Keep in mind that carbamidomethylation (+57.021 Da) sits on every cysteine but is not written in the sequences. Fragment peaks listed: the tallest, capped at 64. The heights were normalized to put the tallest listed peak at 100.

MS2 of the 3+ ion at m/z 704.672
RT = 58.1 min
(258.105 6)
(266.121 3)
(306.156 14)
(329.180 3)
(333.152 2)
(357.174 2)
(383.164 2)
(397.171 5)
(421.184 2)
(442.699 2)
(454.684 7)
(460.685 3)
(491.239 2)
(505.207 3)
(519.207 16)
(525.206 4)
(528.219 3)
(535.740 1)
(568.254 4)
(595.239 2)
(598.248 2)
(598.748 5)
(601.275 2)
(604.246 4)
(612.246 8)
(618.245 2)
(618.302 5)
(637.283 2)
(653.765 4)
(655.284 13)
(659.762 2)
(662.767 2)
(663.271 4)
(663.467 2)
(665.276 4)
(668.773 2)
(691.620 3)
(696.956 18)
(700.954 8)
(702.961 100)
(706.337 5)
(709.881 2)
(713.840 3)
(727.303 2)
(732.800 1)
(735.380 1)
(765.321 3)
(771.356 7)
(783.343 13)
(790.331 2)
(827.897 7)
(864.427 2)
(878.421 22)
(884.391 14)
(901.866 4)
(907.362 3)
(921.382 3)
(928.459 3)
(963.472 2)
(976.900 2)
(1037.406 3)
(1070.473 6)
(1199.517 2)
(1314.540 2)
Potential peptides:
#1 ADAVTLDGGMVFEAGRDPYK (0.90)
Theoretical neutral mass: 2110.9994 Da
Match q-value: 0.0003
Order not fixed by the main ion series: A1-D2, G8-A14, G15-K20
Ions assigned:
258.105	b3
329.180	a4
357.174	b4
713.840	y13++
735.380	y6
771.356	y14++
827.897	y15++
878.421	y16++
963.472	y18++

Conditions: The proteins were cleaved with trypsin. Acquisition was done on impact II.